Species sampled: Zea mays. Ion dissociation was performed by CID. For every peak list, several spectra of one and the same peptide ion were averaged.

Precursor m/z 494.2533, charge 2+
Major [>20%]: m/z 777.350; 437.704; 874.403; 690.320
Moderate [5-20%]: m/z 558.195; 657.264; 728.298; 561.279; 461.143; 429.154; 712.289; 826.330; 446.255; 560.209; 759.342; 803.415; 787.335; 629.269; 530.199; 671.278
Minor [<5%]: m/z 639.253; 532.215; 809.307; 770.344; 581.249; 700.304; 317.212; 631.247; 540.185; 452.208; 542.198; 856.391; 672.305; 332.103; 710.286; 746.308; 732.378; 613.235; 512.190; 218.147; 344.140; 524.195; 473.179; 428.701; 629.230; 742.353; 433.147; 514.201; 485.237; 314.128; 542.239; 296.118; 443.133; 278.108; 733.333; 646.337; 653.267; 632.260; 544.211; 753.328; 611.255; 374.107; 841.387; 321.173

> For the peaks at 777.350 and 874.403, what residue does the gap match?
Spacing 97.053 -> proline (P), residue mass 97.053.

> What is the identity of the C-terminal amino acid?
Lysine [K].

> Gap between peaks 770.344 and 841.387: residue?
Difference 71.043, in line with alanine (A) (residue mass 71.037).

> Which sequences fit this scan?
1) LPSEDEVAK | 0.99

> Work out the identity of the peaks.
218.15 = y2, 317.21 = y3, 446.26 = y4, 561.28 = y5, 690.32 = y6, 777.35 = y7, 874.40 = y8, 437.70 = y8^2, 542.24 = b5, 671.28 = b6, 770.34 = b7, 841.39 = b8, 672.31 = y6-18, 759.34 = y7-18, 856.39 = y8-18, 428.70 = y8-18^2, 653.27 = b6-18, 742.35 = a7, 485.24 = p-18^2, 296.12 = PSE-18 internal, 314.13 = PSE internal, 332.10 = SED internal, 344.14 = DEV internal, 374.11 = EDE internal, 429.15 = PSED internal, 461.14 = SEDE internal, 473.18 = EDEV internal, 558.20 = PSEDE internal, 657.26 = PSEDEV internal

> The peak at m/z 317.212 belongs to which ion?
The signal at m/z 317.212 is annotated y3: the last 3 residues (VAK), charge 1+.

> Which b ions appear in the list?
b5, b6, b7 and b8.